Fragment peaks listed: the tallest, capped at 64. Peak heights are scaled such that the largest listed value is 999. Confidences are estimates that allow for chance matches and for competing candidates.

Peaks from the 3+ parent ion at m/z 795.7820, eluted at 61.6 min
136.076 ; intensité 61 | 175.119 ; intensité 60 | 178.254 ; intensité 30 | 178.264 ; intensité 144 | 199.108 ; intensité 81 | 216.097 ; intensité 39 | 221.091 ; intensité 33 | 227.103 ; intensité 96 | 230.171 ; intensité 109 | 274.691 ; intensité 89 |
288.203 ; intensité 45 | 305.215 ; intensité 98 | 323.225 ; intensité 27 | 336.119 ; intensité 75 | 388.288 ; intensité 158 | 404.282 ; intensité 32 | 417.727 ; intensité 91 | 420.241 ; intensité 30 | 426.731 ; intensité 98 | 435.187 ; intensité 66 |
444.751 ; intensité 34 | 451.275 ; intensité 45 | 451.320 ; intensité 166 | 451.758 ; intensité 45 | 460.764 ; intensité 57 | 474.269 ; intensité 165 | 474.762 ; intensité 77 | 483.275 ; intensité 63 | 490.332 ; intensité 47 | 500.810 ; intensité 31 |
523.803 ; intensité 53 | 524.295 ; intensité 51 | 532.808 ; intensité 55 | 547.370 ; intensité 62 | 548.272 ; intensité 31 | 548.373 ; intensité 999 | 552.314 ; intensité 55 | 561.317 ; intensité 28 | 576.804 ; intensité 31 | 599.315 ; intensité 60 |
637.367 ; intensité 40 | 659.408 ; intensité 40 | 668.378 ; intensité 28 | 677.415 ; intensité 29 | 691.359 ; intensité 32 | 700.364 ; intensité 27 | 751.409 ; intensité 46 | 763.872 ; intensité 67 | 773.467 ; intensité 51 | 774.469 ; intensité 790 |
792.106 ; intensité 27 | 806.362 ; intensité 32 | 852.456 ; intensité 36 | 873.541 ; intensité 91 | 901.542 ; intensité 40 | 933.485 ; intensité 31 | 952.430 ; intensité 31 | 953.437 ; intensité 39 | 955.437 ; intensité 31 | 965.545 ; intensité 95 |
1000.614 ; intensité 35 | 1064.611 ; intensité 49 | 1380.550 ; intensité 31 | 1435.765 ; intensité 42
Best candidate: K[TMTpro]GM[Oxidation]NTLVGYDLVPEPK[TMTpro]
Chance of being right: 90%
Also possible: [TMTpro]-KGM[Oxidation]NTLVGYDLVPEPK[TMTpro] [10%]
PTMs: a TMTpro tag on K1, oxidation on M3 and a TMTpro tag on K16; Matched intensity: 73%; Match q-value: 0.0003; Source protein: Cytochrome c oxidase subunit 5A, mitochondrial (Cox5a, P12787); Species: Mus musculus; Observed mass: 2384.324 Da; Stretches of unproven order: K1-G2, Y9-D10
Assigned peaks under the best match: 451.320 is y1; 548.373 is y2; 274.691 is y2 2+; 677.415 is y3; 774.469 is y4; 873.541 is y5; 490.332 is b2; 637.367 is b3; 751.409 is b4; 852.456 is b5; 426.731 is b5 2+; 965.545 is b6; 483.275 is b6 2+; 1064.611 is b7; 532.808 is b7 2+; 561.317 is b8 2+; 700.364 is b10 2+; 659.408 is y3-H2O; 417.727 is b5-H2O 2+; 901.542 is b6-CH4SO; 474.269 is b6-H2O 2+; 474.762 is b6-NH3 2+; 1000.614 is b7-CH4SO; 523.803 is b7-H2O 2+; 524.295 is b7-NH3 2+; 552.314 is b8-H2O 2+; 691.359 is b10-H2O 2+; 199.108 is internal PE-CO; 216.097 is internal NT; 221.091 is internal GY; 227.103 is internal PE; 336.119 is internal GYD; 435.187 is internal VGYD; 136.076 is imm Y; 305.215 is intact tag

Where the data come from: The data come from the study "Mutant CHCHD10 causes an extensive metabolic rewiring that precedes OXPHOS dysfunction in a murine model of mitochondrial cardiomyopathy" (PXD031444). The sample was prepared from Mus musculus. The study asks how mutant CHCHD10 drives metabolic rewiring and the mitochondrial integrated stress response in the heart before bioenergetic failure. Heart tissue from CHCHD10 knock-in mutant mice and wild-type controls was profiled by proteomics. Recorded for this sample: material: heart. The protease used was trypsin. Recorded with HCD fragmentation (instrument: Orbitrap Fusion Lumos).